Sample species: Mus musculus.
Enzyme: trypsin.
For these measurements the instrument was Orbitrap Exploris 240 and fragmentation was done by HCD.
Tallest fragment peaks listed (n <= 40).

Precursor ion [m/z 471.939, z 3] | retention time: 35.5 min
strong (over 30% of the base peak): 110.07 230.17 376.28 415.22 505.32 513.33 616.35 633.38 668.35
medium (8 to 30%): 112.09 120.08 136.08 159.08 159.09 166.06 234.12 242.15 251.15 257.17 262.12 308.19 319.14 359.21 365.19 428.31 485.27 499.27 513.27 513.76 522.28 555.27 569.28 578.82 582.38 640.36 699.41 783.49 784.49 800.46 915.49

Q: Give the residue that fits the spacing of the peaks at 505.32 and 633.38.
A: That is a gap of 128.06, so it matches glutamine (Q) (residue mass 128.06).

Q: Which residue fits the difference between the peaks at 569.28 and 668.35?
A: The separation is 99.07, consistent with valine (V) at residue mass 99.07.

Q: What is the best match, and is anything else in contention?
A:
#1 IHNFGVIQEK[TMT6plex] [confident, 99%]

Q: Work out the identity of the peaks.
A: 110.07 (imm(H)), 120.08 (imm(F)), 230.17 (tag ion), 234.12 (int. NF-CO), 242.15 (int. IQ), 251.15 (b2), 262.12 (int. NF), 308.19 (y3-H2O++), 319.14 (int. NFG), 365.19 (b3), 376.28 (y1), 505.32 (y2), 569.28 (b5), 616.35 (y3-NH3), 633.38 (y3), 640.36 (a6), 668.35 (b6)

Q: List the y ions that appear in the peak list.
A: y1, y2 and y3.